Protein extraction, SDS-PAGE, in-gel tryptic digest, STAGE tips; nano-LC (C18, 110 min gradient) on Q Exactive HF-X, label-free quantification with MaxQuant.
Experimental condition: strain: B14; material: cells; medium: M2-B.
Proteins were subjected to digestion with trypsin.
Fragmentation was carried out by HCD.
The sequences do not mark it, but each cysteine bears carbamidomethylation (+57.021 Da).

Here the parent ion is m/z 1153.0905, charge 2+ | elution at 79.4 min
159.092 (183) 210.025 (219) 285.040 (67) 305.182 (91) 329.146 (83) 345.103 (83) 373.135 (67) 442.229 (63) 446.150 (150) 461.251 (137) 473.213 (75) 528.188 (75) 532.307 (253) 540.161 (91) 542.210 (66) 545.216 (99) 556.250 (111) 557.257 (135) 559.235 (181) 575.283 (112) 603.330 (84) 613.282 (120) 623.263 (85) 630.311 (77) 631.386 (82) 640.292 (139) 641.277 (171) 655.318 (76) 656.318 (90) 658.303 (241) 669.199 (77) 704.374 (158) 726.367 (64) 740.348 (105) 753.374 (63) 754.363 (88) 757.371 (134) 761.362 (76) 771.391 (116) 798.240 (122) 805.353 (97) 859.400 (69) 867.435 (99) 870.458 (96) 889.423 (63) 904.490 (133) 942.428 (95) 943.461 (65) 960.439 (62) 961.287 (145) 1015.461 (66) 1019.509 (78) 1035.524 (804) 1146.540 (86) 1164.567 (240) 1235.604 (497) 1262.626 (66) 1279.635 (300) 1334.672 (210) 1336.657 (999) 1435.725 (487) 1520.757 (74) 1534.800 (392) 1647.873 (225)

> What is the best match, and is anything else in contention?
LTDNDVIVVGPYDCLVNITGK
Estimated confidence: 99%

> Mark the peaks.
305.18: y3
329.15: internal NDV
345.10: internal DND
442.23: internal NDVI
446.15: internal TDND
532.31: y5
542.21: b5-NH3
559.24: b5
630.31: a6
631.39: y6
640.29: b6-H2O
641.28: b6-NH3
658.30: b6
753.37: b7-H2O
754.36: b7-NH3
771.39: b7
870.46: b8
904.49: y8
1019.51: y9
1164.57: y10-H2O
1262.63: y11-NH3
1279.64: y11
1336.66: y12
1435.73: y13
1534.80: y14
1647.87: y15

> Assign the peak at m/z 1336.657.
m/z 1336.657 is identified as y12, representing the last 12 residues (GPYDCLVNITGK), charge 1+.

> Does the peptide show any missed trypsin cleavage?
There are none.

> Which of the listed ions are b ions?
b5, b6, b7 and b8.